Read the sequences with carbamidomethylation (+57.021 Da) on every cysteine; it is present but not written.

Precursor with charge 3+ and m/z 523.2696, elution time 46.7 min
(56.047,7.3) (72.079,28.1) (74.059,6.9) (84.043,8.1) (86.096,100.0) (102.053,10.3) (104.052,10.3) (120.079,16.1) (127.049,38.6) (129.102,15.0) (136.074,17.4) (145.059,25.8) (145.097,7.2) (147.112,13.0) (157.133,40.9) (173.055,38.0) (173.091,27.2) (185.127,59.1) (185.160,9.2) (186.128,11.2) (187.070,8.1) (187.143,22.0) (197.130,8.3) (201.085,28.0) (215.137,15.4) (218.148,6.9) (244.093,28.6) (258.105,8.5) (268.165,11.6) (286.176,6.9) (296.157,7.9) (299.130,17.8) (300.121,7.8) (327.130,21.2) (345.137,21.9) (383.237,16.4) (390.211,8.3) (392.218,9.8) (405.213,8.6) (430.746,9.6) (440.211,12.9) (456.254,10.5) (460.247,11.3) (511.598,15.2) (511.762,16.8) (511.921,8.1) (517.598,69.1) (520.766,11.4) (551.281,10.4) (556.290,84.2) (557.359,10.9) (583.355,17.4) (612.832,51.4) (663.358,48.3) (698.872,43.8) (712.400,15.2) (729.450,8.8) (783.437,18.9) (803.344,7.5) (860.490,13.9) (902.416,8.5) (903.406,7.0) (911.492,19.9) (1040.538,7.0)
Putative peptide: GNATLAEGAAESLHVK
Chance of being right: 90%
Mods: none | Molecular formula: C66H110N20O24 | Error: -8.4 ppm | Bonds covered: 11 of 15 | Protein: Fructose-bisphosphate aldolase (L484_013808, W9QQH1) | Residues whose order the peaks leave open: G1-N2, G8-A9, S12-L13, H14-V15
Assigned peaks: imm. V = 72.079, y1++ = 74.059, imm. E-H2O = 84.043, imm. L/I = 86.096, y1-H2O+ = 129.102, internal AT-CO = 145.097, y1+ = 147.112, internal LA-CO = 157.133, internal AT = 173.091, internal LA = 185.127, internal EG = 187.070, internal TL-CO = 187.143, internal AE = 201.085, internal TL = 215.137, internal ATL-H2O = 268.165, internal ATL = 286.176, b4-NH3+ = 327.130, y3+ = 383.237, y7++ = 392.218, b5-NH3+ = 440.211, y9++ = 456.254, y10-H2O++ = 511.762, precursor-NH3+++ = 517.598, y10++ = 520.766, y11++ = 556.290, y5+ = 583.355, y12++ = 612.832, y13++ = 663.358, y14++ = 698.872, y6+ = 712.400, y7+ = 783.437, y9+ = 911.492, y10+ = 1040.538

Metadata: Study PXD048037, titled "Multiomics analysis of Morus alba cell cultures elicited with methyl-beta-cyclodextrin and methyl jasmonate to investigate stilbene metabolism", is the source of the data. The sample was prepared from Morus alba. Sample conditions: material: suspension culture cells; extract: total protein, phenol extraction, tryptic digest. For digestion, trypsin was used. Precursors were fragmented using CID; instrument: 6550 iFunnel Q-TOF LC/MS.